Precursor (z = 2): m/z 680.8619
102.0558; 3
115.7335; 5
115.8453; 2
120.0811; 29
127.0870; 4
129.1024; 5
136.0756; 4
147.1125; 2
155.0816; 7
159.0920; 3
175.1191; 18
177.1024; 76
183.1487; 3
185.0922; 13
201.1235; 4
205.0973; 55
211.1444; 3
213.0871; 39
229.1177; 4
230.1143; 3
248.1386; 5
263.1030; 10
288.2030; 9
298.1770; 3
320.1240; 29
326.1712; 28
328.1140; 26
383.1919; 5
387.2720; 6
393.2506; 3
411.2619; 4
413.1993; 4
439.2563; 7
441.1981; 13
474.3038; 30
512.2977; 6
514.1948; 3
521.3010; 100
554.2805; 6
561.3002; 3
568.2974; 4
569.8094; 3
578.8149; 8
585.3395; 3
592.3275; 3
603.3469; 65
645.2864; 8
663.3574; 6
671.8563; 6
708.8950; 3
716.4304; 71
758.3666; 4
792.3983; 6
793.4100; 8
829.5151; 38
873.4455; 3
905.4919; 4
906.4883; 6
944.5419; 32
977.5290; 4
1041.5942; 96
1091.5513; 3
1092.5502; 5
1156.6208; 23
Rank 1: GFDPDLLESVLR [secure]
Elemental formula: C61H97N15O20
Calculated mass: 1359.7034 Da
Error: +4.3 ppm
Bond coverage: 10 of 11
Measured neutral mass: 1359.709 Da
Peptide ends: one end was not made by the enzyme
Stretches of unproven order: G1-F2
Peak annotations:
102.0558 → immonium E
120.0811 → immonium F
175.1191 → y1
177.1024 → a2
185.0922 → internal DP-CO
201.1235 → internal DL-CO
205.0973 → b2
213.0871 → internal DP
229.1177 → internal DL
263.1030 → internal FD
288.2030 → y2
320.1240 → b3
326.1712 → internal PDL
328.1140 → internal DPD
387.2720 → y3
439.2563 → internal PDLL
441.1981 → internal DPDL
474.3038 → y4
512.2977 → y9-H2O++
514.1948 → b5-H2O
521.3010 → y9++
568.2974 → internal PDLLE
569.8094 → y10-H2O++
578.8149 → y10++
585.3395 → y5-H2O
603.3469 → y5
645.2864 → b6
671.8563 → prec-H2O++
716.4304 → y6
758.3666 → b7
829.5151 → y7
944.5419 → y8
1041.5942 → y9
1156.6208 → y10

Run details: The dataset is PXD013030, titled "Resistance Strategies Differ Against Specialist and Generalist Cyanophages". Experimental condition: organism: Synechococcus; treatment: cyanophage infection. Proteins were proteolysed with trypsin. Spectra were acquired by HCD fragmentation; the instrument was Q Exactive.